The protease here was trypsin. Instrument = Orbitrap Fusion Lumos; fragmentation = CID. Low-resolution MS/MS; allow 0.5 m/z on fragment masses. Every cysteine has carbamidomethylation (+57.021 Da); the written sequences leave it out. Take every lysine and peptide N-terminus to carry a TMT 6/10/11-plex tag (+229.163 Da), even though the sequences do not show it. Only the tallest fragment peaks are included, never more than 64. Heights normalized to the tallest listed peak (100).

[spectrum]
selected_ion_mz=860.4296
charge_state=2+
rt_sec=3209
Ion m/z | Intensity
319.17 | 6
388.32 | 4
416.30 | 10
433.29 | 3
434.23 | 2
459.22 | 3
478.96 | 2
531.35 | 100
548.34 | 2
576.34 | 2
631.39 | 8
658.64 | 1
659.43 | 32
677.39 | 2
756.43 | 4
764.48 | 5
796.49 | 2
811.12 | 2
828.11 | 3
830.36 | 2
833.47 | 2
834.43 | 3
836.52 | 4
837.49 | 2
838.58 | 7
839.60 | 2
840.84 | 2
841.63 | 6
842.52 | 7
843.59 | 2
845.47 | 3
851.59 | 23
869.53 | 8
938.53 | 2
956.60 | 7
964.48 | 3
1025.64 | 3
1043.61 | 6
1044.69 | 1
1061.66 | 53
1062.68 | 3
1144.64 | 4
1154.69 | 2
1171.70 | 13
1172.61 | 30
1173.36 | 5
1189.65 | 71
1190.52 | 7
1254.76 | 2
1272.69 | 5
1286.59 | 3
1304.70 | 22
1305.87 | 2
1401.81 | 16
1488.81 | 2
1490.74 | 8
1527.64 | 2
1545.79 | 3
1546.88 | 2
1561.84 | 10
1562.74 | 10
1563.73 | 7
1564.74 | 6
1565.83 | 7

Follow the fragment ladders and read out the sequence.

The neutral mass of the precursor (m/z 860.4296, 2+) is 1718.845 Da.

The y series is read from the C-terminus and starts from water plus a proton (19.018):
y? 319.17: +300.15 = perhaps H + Y, or N + W (order unknown)
y? 576.34: +257.17 = perhaps A + W, or C(+57.02) + P, or E + Q, or R + T (order unknown)
y? 677.39: +101.05 = T
y? 764.48: +87.09 = S
y? 964.48: +200.00 = perhaps A + E, or L/I + S, or T + V (order unknown)
y? 1061.66: +97.18 = P
y? 1189.65: +127.99 = Q
y? 1304.70: +115.05 = D
Between the last y ion and the whole peptide (MH+): 415.15 = W with the terminal +229.16

b series read N-terminus first; origin at a proton (1.007):
b1 416.30: +415.29 = W with the terminal +229.16
b2 531.35: +115.05 = D
b3 659.43: +128.08 = Q
b4 756.43: +97.00 = P
b5 869.53: +113.10 = L/I
b6 956.60: +87.07 = S
b8 1144.64: +188.04 = perhaps G + M, or S + T (order unknown)
b9 1272.69: +128.05 = Q
b10 1401.81: +129.12 = E
b11 1488.81: +87.00 = S
b12 1545.79: +56.98 = G
What remains between the final b ion and the whole peptide (MH+, less water)? 156.05 = R

The matching sequence is WDQPISSTQESGR, which has a calculated mass of 1718.843 Da. Caveat: nothing in these steps tells L from I.

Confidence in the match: high, 99%
Annotation: 531.35 b2+, 1189.65 y11+, 1061.66 y10+, 659.43 b3+, 1172.61 y11-NH3+, 1304.70 y12+, 1401.81 b10+, 1171.70 y11-H2O+, 416.30 b1+, 869.53 b5+, 631.39 a3+, 956.60 b6+, 1190.52 y11+ M+1, 319.17 y3+, 841.63 a5+, 1272.69 b9+, 764.48 y7+, 756.43 b4+, 388.32 a1+, 1144.64 b8+, 964.48 y9+, 1025.64 b7-H2O+, 1545.79 b12+, 1062.68 y10+ M+1, 834.43 y8-NH3+, 1286.59 y12-H2O+, 677.39 y6+, 833.47 y8-H2O+, 938.53 b6-H2O+, 576.34 y5+, 1546.88 b12+ M+1, 1254.76 b9-H2O+, 1305.87 y12+ M+1, 1488.81 b11+